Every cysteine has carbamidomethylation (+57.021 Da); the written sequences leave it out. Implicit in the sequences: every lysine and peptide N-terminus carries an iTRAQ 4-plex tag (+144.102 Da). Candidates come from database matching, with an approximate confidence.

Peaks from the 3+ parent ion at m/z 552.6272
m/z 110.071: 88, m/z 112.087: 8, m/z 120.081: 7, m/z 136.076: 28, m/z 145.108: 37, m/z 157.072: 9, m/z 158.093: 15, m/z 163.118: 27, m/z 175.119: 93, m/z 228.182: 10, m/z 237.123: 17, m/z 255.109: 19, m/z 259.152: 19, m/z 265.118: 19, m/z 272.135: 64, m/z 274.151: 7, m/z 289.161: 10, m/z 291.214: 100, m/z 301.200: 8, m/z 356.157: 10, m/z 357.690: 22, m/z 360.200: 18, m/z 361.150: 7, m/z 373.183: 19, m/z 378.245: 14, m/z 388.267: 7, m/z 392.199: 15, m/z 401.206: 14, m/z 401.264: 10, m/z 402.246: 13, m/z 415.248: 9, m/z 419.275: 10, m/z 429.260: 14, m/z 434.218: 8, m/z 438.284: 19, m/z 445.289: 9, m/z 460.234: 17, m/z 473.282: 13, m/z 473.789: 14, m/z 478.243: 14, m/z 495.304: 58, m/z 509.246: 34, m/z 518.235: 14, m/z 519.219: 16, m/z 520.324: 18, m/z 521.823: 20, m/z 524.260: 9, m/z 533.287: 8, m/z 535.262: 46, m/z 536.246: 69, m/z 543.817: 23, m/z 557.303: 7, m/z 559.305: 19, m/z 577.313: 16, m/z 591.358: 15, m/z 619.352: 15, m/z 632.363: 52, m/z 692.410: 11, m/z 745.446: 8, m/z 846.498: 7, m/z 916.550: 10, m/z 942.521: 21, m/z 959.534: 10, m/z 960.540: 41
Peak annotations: 110.071 = imm H; 136.076 = imm Y; 145.108 = intact tag; 291.214 = y1; 357.690 = b5++; 392.199 = b6-H2O++; 401.206 = b6++; 401.264 = y2-H2O; 402.246 = y2-NH3; 419.275 = y2; 460.234 = b3-H2O; 478.243 = b3; 520.324 = y3; 524.260 = b8-H2O++; 559.305 = b4-H2O; 577.313 = b4; 591.358 = y4; 692.410 = y5
Candidate: MTTVHSYTATQK (prob. 0.99)
Modifications: only the fixed ones; Formula: C66[13C]6H118N18[15N]2O22S; Calculated monoisotopic mass: 1654.8592 Da; Precursor error: +0.3 ppm; Matched intensity: 32%; Protein: Glyceraldehyde-3-phosphate dehydrogenase, testis-specific (Gapdhs, Q64467); Position in protein: 279-290; Termini: one end was not made by the enzyme

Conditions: The sample was prepared from Mus musculus. Sample details: material: sperm; itraq mix: Cmtm4 knockout and wild type. Proteolysis was carried out with trypsin. Mass spectrometer: Q Exactive.